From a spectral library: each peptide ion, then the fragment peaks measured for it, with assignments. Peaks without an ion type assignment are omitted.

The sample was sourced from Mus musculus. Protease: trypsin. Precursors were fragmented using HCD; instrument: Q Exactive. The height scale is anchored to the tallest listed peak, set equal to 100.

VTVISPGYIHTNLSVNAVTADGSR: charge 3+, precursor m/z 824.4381
-----
173.128|19 a2
175.119|12 y1
183.113|38 b2-18
200.139|100 internal-NL-28
201.123|30 b2
228.135|63 internal-NL
282.182|66 b3-18
297.155|36 internal-NLS-18
300.192|17 b3
315.166|18 internal-NLS
319.173|33 y3
568.289|6 internal-PGYIH
606.282|22 y6
705.353|14 y7
771.385|18 y15^2
776.389|14 y8
890.438|19 y9
977.987|15 y19-17^2
986.498|66 y19^2
1021.008|13 y20-18^2
1030.014|72 y20^2
1076.541|21 y11
1086.558|22 y21^2
1136.099|15 y22^2
1189.624|13 y12
1303.672|16 y13
1404.703|22 y14
1541.764|13 y15
-----
Match confidence: 99%